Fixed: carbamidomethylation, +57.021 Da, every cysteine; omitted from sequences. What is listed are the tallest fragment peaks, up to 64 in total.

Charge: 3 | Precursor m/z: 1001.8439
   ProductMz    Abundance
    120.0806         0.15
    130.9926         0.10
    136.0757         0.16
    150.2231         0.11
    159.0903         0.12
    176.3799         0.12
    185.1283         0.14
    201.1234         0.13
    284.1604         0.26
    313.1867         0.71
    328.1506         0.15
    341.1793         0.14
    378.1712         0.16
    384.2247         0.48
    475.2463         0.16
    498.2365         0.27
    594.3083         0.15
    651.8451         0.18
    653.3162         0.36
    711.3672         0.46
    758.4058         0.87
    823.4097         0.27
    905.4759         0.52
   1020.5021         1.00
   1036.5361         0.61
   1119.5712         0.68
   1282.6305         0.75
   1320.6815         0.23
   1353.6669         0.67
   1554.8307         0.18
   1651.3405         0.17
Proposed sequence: ALQAPETPEVPSVMTVAYVDFPSVDAAAK, probable
Modified residues: none | Elemental formula: C135H211N31O44S | Backbone bonds with an ion: 12 of 28 | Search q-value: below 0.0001 | Source protein: RanBP2-type domain-containing protein (TGME49_238510, A0A125YMD4) | Measured neutral mass: 3002.510 Da
What each peak is: y10 1020.5021; y8 758.4058; y12 1282.6305; b3 313.1867; y11 1119.5712; y13 1353.6669; b10 1036.5361; y9 905.4759; b4 384.2247; b7 711.3672; internal PETPEV 653.3162; internal VPS 284.1604; y5 475.2463; imm. Y 136.0757; imm. F 120.0806; internal PET 328.1506; b2 185.1283; y2-NH3 201.1234

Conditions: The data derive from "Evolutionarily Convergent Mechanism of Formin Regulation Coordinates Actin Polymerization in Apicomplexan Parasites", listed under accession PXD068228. Sample origin: Toxoplasma gondii ME49. Sample conditions: strain: ME49; extract: in-gel tryptic digest. Protein cleavage by trypsin. The instrument used was Orbitrap Eclipse.